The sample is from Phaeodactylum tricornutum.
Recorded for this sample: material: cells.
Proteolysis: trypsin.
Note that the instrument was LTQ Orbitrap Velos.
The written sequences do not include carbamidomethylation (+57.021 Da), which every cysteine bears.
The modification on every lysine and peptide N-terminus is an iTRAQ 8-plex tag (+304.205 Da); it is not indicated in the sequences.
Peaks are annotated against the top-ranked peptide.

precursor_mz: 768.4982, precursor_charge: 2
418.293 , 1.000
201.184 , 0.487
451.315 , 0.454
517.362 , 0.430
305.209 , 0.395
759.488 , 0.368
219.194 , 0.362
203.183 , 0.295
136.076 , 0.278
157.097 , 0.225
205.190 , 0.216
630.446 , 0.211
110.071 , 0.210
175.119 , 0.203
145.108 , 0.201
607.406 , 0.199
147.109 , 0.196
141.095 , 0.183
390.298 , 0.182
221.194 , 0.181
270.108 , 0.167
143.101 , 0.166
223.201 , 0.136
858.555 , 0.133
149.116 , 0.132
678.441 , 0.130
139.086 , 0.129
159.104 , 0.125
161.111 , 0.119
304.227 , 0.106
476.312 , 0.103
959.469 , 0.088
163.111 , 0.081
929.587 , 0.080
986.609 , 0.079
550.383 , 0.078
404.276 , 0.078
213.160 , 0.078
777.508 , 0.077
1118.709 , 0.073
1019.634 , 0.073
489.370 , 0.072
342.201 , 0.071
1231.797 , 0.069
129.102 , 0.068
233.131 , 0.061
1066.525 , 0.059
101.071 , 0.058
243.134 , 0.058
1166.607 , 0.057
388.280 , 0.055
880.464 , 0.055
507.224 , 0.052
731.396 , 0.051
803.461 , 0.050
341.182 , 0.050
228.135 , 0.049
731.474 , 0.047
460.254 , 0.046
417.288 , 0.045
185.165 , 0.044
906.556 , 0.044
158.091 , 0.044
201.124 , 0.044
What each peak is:
* 418.293 = b1
* 451.315 = y1
* 517.362 = b2
* 305.209 = whole tag
* 759.488 = b4
* 630.446 = b3
* 607.406 = y3
* 390.298 = a1
* 858.555 = b5
* 678.441 = y4
* 929.587 = b6
* 986.609 = b7
* 550.383 = y2
* 777.508 = y5
* 1118.709 = y8
* 1019.634 = y7
* 489.370 = a2
* 342.201 = internal-VLE
* 228.135 = internal-VAG
* 906.556 = y6
Top hit: IVLEVAGVK, high
PTMs: only the fixed ones
Calculated monoisotopic mass: 1534.9908 Da
Explained intensity: 43%
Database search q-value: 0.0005
Source protein: Small ribosomal subunit protein uS5c (rps5, A0T0J5)
Position in protein: 129-137
Observed mass: 1534.982 Da